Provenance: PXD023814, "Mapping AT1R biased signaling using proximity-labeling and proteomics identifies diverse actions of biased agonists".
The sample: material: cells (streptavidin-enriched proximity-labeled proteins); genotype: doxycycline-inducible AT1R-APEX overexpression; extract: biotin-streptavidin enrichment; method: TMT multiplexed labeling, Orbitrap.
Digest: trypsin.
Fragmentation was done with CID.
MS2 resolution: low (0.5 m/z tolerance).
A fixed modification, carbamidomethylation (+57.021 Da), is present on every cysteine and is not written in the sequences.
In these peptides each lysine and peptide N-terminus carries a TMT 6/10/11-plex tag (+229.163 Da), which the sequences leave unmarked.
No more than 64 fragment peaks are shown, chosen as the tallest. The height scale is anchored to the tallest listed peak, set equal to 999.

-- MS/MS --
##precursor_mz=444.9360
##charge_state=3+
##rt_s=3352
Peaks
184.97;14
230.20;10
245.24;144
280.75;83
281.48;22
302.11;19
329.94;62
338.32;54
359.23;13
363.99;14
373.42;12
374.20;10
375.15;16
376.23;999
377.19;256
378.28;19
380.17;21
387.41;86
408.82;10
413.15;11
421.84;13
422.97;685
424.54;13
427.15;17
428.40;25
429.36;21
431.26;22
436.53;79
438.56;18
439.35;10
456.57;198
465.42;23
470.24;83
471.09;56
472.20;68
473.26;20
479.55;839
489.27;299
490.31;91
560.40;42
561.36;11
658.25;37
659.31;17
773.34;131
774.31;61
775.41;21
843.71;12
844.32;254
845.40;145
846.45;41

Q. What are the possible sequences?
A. EIWDALK
Certainty: 99%
Other possibilities: none found

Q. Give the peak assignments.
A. 376.23 [y(1)], 489.27 [y(2)], 245.24 [y(2)(2+)], 560.40 [y(3)], 280.75 [y(3)(2+)], 338.32 [y(4)(2+)], 431.26 [y(5)(2+)], 472.20 [b(2)], 658.25 [b(3)], 773.34 [b(4)], 387.41 [b(4)(2+)], 844.32 [b(5)], 422.97 [b(5)(2+)], 479.55 [b(6)(2+)], 470.24 [b(6)-H2O(2+)], 377.19 [y(1) 13C], 473.26 [b(2) 13C], 490.31 [y(2) 13C], 561.36 [y(3) 13C], 659.31 [b(3) 13C], 774.31 [b(4) 13C], 845.40 [b(5) 13C]

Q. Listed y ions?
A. y1, y2, y3, y4 and y5.

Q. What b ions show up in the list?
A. b2, b3, b4, b5 and b6.

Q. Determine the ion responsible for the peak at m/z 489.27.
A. The annotation at m/z 489.27 is y(2), which stands for the last 2 residues (LK), charge 1+.

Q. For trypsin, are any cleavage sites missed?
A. No, none.